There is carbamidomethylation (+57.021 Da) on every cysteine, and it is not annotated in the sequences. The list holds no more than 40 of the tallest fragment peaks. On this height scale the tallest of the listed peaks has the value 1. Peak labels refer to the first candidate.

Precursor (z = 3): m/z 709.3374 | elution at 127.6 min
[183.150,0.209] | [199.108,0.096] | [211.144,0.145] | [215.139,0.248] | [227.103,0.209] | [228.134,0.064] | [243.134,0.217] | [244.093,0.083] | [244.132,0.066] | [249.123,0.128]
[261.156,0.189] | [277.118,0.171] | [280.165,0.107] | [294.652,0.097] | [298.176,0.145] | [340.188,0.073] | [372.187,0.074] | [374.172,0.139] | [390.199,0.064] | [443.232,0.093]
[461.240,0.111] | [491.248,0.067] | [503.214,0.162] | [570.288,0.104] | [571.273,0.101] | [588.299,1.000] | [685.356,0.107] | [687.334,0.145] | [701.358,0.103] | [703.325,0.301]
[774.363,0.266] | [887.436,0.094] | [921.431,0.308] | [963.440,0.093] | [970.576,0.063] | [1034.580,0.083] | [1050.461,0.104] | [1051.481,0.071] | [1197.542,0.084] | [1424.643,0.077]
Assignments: y5 at 588.299 | y8 at 921.431 | y6 at 703.325 | y7 at 774.363 | a2 at 215.139 | b2 at 243.134 | EP internal at 227.103 | PI-CO internal at 183.150 | y2 at 261.156 | EF internal at 277.118 | PEFE internal at 503.214 | PI internal at 211.144 | PIS internal at 298.176 | PISYPE internal at 687.334 | PEF internal at 374.172 | EF-CO internal at 249.123 | PISY internal at 461.240 | b6-H2O at 685.356 | PIS-H2O internal at 280.165 | y5-H2O at 570.288 | y5-NH3 at 571.273 | y5²⁺ at 294.652 | PT internal at 199.108 | y10 at 1197.542 | EN internal at 244.093 | y3-H2O at 372.187 | b3 at 340.188 | y4 at 491.248 | y2-NH3 at 244.132 | y3 at 390.199
Proposed sequence: LEPISYPEFEFADPTENK
Match probability: 99%
Alternative assignments: none
Molecular formula: C98H140N20O33 | Calculated mass: 2124.9892 Da | Precursor error: +0.6 ppm | Intensity explained: 86% | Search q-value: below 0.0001 | Source protein: Trigger factor (tig, Q6MH01) | Species: Bdellovibrio bacteriovorus | Precursor neutral mass: 2124.990 Da

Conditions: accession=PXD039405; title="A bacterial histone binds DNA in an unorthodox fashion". Recorded for this sample: organism: Bdellovibrio bacteriovorus; material: cells; extract: whole cell extract; method: Q Exactive, HCD, 120 min gradient. Digestion: trypsin. The technique used to fragment the peptides was HCD.